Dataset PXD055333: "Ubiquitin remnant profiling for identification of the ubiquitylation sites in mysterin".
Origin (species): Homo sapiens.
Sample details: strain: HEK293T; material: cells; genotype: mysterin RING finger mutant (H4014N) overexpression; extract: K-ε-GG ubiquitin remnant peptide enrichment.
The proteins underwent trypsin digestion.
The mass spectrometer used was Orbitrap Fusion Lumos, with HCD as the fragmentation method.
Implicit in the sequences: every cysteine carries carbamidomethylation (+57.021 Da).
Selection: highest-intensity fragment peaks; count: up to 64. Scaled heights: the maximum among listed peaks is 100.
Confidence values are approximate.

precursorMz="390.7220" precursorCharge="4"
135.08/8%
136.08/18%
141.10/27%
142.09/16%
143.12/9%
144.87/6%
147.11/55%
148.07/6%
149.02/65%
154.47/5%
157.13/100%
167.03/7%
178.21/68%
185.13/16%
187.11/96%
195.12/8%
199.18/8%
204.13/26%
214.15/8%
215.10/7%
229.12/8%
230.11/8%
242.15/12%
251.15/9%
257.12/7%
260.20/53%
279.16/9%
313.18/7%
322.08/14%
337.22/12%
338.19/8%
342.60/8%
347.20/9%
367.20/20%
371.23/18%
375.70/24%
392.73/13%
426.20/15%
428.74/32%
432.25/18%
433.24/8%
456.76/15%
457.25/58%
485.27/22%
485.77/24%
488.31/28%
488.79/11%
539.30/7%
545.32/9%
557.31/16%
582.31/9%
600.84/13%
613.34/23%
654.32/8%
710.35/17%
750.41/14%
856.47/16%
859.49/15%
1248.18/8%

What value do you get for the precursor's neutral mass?
From (m/z − 1.00728) × 4 we get 1558.859 Da.

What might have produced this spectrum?
DVGAQILLHSHK(+114.04)K (fairly high)

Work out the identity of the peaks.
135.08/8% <unassigned>
136.08/18% <unassigned>
141.10/27% <unassigned>
142.09/16% <unassigned>
143.12/9% <unassigned>
144.87/6% <unassigned>
147.11/55% <y1>
148.07/6% <unassigned>
149.02/65% <unassigned>
154.47/5% <unassigned>
157.13/100% <unassigned>
167.03/7% <unassigned>
178.21/68% <unassigned>
185.13/16% <unassigned>
187.11/96% <a2>
195.12/8% <unassigned>
199.18/8% <unassigned>
204.13/26% <unassigned>
214.15/8% <unassigned>
215.10/7% <b2>
229.12/8% <unassigned>
230.11/8% <unassigned>
242.15/12% <unassigned>
251.15/9% <unassigned>
257.12/7% <int GAQ>
260.20/53% <unassigned>
279.16/9% <unassigned>
313.18/7% <int AQI>
322.08/14% <unassigned>
337.22/12% <unassigned>
338.19/8% <unassigned>
342.60/8% <unassigned>
347.20/9% <unassigned>
367.20/20% <unassigned>
371.23/18% <unassigned>
375.70/24% <y5++>
392.73/13% <unassigned>
426.20/15% <unassigned>
428.74/32% <unassigned>
432.25/18% <y6++>
433.24/8% <unassigned>
456.76/15% <unassigned>
457.25/58% <unassigned>
485.27/22% <unassigned>
485.77/24% <unassigned>
488.31/28% <unassigned>
488.79/11% <y7++>
539.30/7% <unassigned>
545.32/9% <y8++>
557.31/16% <unassigned>
582.31/9% <unassigned>
600.84/13% <y9-NH3++>
613.34/23% <y4>
654.32/8% <unassigned>
710.35/17% <unassigned>
750.41/14% <y5>
856.47/16% <unassigned>
859.49/15% <unassigned>
1248.18/8% <unassigned>

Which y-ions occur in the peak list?
y1, y4, y5, y6, y7 and y8.

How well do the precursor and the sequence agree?
The deviation from the calculated m/z of 390.7218 is +0.6 ppm.

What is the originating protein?
Cytosolic non-specific dipeptidase (CNDP2, Q96KP4), residues 290 to 302.